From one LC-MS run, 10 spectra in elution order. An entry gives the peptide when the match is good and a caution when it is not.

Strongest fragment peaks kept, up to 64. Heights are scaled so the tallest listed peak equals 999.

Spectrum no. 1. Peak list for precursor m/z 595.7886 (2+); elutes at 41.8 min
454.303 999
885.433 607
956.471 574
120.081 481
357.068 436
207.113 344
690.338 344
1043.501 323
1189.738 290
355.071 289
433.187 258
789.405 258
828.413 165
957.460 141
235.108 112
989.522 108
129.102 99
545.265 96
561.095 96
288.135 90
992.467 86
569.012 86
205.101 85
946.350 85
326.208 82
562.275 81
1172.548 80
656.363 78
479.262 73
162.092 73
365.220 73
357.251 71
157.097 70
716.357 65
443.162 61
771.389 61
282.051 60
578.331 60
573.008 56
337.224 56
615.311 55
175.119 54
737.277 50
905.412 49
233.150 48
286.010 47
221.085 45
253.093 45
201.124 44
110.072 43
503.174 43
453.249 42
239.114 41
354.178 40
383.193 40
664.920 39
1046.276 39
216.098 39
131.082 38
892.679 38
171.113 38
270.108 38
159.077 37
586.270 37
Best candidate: FSAGGDSDPPLK (confidence 0.99)
Chemical formula: C52H79N13O19
From protein: Zinc finger CCCH domain-containing protein 11A (ZC3H11A, O75152)
Identified fragments:
imm F 120.08
y1-H2O 129.10
internal-SA-CO 131.08
internal-SA 159.08
a2 207.11
internal-SAG 216.10
b2 235.11
b3-H2O 288.14
y3 357.25
y4 454.30
y6 656.36
b8 737.28
y7 771.39
y8 828.41
y9 885.43
y10 956.47
y11 1043.50

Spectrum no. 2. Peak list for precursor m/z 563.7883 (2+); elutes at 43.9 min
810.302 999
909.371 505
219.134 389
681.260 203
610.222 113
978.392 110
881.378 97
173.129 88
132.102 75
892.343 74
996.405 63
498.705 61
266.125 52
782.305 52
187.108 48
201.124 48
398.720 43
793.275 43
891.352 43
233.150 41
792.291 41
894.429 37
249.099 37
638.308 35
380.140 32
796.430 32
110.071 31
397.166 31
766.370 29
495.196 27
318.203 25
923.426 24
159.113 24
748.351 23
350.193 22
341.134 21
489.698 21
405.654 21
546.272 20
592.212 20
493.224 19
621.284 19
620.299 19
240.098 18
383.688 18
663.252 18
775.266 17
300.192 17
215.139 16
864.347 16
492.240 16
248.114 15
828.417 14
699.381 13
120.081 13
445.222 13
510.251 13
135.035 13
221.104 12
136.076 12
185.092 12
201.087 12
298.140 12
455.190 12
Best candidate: QHMIQQQTL (confidence 0.90)
Chemical formula: C47H79N15O15S
From protein: Circadian locomoter output cycles protein kaput (CLOCK, O15516)
Identified fragments:
imm H 110.07
y1 132.10
y2-H2O 215.14
y2 233.15
b2-H2O 248.11
b2-NH3 249.10
b2 266.13
b3-NH3 380.14
b6++ 383.69
b3 397.17
b4-H2O 492.24
b4-NH3 493.22
b4 510.25
b5-H2O 620.30
b5-NH3 621.28
b5 638.31
b6-H2O 748.35
b6 766.37
b7 894.43
Probable second peptide in the scan: HQNDDAEVSL/2 at m/z 564.25, with y2 219.13, y3 318.20, b4 495.20, b5 610.22, b6 681.26, b7 810.30, b8 909.37, b9 996.41

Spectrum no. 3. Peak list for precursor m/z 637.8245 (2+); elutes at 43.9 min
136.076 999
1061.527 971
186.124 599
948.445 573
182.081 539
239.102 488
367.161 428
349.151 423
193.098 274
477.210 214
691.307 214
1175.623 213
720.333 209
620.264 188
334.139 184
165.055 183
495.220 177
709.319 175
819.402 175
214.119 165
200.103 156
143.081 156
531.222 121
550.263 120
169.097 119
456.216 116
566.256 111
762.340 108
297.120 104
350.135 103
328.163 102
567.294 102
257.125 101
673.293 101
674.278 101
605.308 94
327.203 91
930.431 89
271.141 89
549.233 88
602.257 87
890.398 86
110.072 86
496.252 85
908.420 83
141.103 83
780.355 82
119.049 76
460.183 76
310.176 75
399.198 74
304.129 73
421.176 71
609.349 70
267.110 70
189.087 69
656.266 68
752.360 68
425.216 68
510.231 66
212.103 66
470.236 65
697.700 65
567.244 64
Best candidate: NVIEVDSAHYK (confidence 0.98)
Chemical formula: C56H87N15O19
From protein: E3 ubiquitin-protein ligase DTX3L (DTX3L, Q8TDB6)
Identified fragments:
imm H 110.07
imm Y 136.08
a2 186.12
b2 214.12
y2 310.18
b3 327.20
y5 605.31
y6 720.33
y7 819.40
y8-H2O 930.43
y8 948.45
y9 1061.53
Probable second peptide in the scan: STYSQAAAQQGY/2 at m/z 637.79, with y1 182.08, b2 189.09, y2 239.10, y3 367.16, y4 495.22, y5 566.26, b5 567.24, b7 709.32, b8 780.36

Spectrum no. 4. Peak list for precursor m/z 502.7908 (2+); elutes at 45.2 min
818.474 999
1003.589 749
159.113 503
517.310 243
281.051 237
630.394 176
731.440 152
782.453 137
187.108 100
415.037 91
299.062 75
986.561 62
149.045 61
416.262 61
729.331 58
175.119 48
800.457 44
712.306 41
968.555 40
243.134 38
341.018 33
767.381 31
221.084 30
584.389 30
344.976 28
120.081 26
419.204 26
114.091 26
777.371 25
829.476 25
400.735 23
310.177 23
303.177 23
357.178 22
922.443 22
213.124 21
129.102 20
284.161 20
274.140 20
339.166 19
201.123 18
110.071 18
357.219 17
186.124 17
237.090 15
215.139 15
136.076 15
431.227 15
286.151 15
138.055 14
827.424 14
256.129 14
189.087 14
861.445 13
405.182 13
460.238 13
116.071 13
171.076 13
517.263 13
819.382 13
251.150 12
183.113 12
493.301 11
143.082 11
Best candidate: SVSTLTIQR (confidence 0.99)
Chemical formula: C42H77N13O15
From protein: T cell receptor beta variable 7-2 (TRBV7-2, A0A1B0GXF2)
Identified fragments:
a2 159.11
internal-ST-H2O 171.08
y1 175.12
b2 187.11
internal-ST 189.09
internal-TL 215.14
b3-H2O 256.13
b3 274.14
y2-NH3 286.15
y2 303.18
b4-H2O 357.18
y6-H2O++ 357.22
y7-H2O++ 400.74
y3 416.26
y4 517.31
y5 630.39
y6 731.44
y7-H2O 800.46
y7 818.47

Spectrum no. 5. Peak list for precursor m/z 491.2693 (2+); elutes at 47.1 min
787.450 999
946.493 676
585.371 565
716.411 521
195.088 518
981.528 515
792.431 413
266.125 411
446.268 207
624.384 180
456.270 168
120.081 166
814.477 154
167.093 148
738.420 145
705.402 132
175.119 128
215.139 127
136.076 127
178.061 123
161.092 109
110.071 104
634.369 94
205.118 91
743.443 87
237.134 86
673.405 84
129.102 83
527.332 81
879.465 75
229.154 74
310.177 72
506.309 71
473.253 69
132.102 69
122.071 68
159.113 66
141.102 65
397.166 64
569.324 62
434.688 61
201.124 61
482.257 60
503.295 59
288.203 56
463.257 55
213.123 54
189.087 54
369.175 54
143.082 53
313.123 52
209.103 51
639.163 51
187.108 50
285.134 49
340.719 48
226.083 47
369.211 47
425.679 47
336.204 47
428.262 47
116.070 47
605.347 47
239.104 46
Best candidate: GHAMPIRSL (confidence 0.90)
Chemical formula: C42H72N14O11S
From protein: Superkiller complex protein 8 (SKIC8, Q9GZS3)
Identified fragments:
imm H 110.07
y1 132.10
a2 167.09
b2 195.09
y2-H2O 201.12
b3 266.13
b4 397.17
y5 585.37
y6 716.41
y7 787.45
prec 981.53

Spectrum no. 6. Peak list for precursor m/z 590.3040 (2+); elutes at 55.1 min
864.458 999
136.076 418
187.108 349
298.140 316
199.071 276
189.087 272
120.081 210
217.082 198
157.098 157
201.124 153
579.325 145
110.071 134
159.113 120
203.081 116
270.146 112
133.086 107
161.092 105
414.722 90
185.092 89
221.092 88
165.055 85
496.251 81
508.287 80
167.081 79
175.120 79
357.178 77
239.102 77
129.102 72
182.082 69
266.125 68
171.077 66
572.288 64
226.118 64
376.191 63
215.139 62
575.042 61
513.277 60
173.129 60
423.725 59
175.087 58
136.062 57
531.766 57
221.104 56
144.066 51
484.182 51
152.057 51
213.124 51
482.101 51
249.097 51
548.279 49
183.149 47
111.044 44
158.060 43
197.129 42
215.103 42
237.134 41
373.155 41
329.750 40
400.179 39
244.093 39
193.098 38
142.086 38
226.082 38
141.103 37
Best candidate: DTVPSTARIGY (confidence 0.98)
Chemical formula: C51H82N14O18
From protein: Transmembrane protein 176B (TMEM176B, Q3YBM2)
Identified fragments:
imm Y 136.08
internal-PS-CO 157.10
internal-PS-H2O 167.08
internal-TV-CO 173.13
y1 182.08
internal-PS 185.09
a2 189.09
internal-VP 197.13
b2-H2O 199.07
internal-TV 201.12
b2 217.08
y2-H2O 221.09
y2 239.10
b3-H2O 298.14
internal-PSTA 357.18
y8-H2O++ 423.73
y4 508.29
internal-PSTAR 513.28
y5 579.33
y8 864.46

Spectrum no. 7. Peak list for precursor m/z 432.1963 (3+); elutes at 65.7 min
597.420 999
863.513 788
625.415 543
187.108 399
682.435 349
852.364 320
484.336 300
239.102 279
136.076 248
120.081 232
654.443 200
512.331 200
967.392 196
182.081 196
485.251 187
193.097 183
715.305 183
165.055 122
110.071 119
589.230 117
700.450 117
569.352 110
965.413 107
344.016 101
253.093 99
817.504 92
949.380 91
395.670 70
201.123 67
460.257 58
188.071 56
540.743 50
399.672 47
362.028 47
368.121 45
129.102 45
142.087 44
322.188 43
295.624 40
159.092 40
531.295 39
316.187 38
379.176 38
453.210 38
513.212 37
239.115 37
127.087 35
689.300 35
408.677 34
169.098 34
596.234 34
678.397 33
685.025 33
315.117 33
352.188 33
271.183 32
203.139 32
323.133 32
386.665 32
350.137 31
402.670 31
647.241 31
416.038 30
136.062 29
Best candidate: DVIDHDDFRY (confidence 0.98)
Chemical formula: C57H79N15O20
From protein: Polypeptide N-acetylgalactosaminyltransferase 10 (GALNT10, Q86SR1)
Identified fragments:
imm H 110.07
imm F 120.08
imm Y 136.08
y1 182.08
a2 187.11
y7+++ 323.13
internal-DHD 368.12
y3 485.25
y8++ 540.74
y5 715.31
y6 852.36
y7-H2O 949.38
y7 967.39

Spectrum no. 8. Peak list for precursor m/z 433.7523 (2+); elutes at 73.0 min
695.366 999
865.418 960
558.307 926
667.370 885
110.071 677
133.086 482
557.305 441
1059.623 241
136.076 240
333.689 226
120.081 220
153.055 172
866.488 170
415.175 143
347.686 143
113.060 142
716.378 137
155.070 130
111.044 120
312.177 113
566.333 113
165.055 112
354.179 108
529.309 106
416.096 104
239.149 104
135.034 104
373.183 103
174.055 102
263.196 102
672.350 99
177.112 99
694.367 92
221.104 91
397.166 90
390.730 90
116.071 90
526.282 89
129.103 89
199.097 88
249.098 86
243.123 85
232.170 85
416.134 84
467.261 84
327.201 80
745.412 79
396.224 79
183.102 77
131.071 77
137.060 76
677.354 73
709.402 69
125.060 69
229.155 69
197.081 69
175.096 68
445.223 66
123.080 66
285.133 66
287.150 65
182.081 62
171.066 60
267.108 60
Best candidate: unassigned

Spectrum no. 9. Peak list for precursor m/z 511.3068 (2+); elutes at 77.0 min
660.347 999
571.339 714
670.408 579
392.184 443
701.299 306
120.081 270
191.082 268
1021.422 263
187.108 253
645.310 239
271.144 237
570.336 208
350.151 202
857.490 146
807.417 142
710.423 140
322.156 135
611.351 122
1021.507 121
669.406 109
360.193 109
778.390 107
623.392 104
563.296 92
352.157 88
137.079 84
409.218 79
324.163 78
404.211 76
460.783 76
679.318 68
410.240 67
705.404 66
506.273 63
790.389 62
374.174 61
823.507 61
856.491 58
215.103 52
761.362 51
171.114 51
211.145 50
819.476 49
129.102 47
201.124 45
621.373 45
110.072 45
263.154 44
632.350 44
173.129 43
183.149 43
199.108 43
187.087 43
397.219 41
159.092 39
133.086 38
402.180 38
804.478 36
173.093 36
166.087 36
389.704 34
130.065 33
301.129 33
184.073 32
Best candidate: TPLVTIGHIA (confidence 0.90)
Chemical formula: C47H80N12O13
From protein: Sister chromatid cohesion protein PDS5 homolog B (PDS5B, Q9NTI5)
Identified fragments:
imm H 110.07
a2 171.11
b2 199.11
y4 397.22
b8++ 410.24
y9++ 460.78
y6 611.35
y7 710.42
b8 819.48
y8 823.51
Probable second peptide in the scan: DVFPGPSFR/2 at m/z 511.26, with b2 215.10, y3 409.22, y4 506.27, y5 563.30, y6 660.35, y7 807.42

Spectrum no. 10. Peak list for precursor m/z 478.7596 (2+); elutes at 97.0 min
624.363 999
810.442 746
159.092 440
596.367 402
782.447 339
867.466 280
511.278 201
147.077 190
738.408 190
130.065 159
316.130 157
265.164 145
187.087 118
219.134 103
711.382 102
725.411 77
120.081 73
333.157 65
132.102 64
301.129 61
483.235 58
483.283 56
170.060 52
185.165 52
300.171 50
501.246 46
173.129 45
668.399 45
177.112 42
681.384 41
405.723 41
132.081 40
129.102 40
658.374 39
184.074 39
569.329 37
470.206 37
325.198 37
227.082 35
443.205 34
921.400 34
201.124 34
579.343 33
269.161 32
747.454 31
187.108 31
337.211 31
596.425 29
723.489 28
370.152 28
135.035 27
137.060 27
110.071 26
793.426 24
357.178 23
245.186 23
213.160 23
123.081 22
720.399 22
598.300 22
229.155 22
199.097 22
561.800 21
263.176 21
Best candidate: RPAWLWGA (confidence 0.85) / anything else (confidence 0.15)
Chemical formula: C47H65N13O9
Identified fragments:
y2 147.08
imm W 159.09
internal-WL 300.17
b3 325.20
y3 333.16
b6++ 405.72
a4 483.28
b4 511.28
a5 596.37
b5 624.36
a6 782.45
b6 810.44
b7 867.47

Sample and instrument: The sample under study is from Homo sapiens. Conditions of this sample: material: primary tumor tissue (colon); clinical group: colorectal adenocarcinoma; extract: HLA class I peptides (W6/32 immunoprecipitation). Peptides analyzed as is, no protease digest. Acquisition was done on Orbitrap Ascend.